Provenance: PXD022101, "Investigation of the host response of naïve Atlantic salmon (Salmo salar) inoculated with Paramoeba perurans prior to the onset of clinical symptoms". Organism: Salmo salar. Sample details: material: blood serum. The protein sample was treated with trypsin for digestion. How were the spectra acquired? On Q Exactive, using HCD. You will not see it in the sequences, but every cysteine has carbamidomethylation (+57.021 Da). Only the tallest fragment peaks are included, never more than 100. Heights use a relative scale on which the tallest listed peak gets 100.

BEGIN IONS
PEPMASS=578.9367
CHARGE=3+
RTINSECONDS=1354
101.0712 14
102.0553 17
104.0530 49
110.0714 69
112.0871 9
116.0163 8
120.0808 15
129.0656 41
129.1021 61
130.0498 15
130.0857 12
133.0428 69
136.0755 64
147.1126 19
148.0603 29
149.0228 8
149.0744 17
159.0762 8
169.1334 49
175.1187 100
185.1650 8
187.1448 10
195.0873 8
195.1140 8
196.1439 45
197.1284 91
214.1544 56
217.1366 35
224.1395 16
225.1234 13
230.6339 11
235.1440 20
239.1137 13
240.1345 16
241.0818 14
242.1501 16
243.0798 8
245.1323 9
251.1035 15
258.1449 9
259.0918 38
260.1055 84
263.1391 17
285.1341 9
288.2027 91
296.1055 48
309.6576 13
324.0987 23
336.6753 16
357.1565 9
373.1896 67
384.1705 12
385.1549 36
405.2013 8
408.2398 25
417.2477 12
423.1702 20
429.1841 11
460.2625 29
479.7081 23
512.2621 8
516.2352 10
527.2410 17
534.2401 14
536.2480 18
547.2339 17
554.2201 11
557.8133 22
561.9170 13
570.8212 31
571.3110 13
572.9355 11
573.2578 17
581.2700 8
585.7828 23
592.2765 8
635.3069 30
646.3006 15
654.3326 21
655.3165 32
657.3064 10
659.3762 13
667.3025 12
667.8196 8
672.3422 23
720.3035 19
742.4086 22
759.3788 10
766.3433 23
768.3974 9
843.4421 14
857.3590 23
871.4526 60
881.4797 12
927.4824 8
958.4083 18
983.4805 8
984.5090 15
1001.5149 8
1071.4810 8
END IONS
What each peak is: 148.0603 = y1 +E | 405.2013 = y3 +KE | 534.2401 = y4 +E | 720.3035 = y6 +GE | 857.3590 = y7 +H | 429.1841 = y7²⁺ | 958.4083 = y8 +T | 479.7081 = y8²⁺ | 1071.4810 = y9 +I | 536.2480 = y9²⁺ | 585.7828 = y10²⁺ +V | 242.1501 = b2 +QI | 130.0498 = y1-H2O | 259.0918 = y2-H2O | 516.2352 = y4-H2O | 527.2410 = y9-H2O²⁺ | 224.1395 = b2-H2O | 225.1234 = b2-NH3 | 384.1705 = b3-H2O | 385.1549 = b3-NH3 | 547.2339 = b4-H2O | 646.3006 = b5-H2O | 759.3788 = b6-H2O | 592.2765 = b10-H2O²⁺ | 101.0712 = a1 | 214.1544 = a2 | 572.9355 = prec-H2O³⁺ | 573.2578 = prec-NH3³⁺ | 423.1702 = internal-CYV | 102.0553 = imm E | 110.0714 = imm H | 133.0428 = imm C(cam) | 136.0755 = imm Y
Sequence: QICYVITHGEEKEE (prob. 0.99)
PTMs: only the fixed ones; Chemical formula: C74H115N19O27S; Precursor error: -2.8 ppm; Share of listed intensity explained: 32%; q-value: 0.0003; Species: Salmo salar; Neutral mass: 1733.788 Da; Residues the ladder does not order: Q1-I2, C3-Y4, G9-E10, K12-E13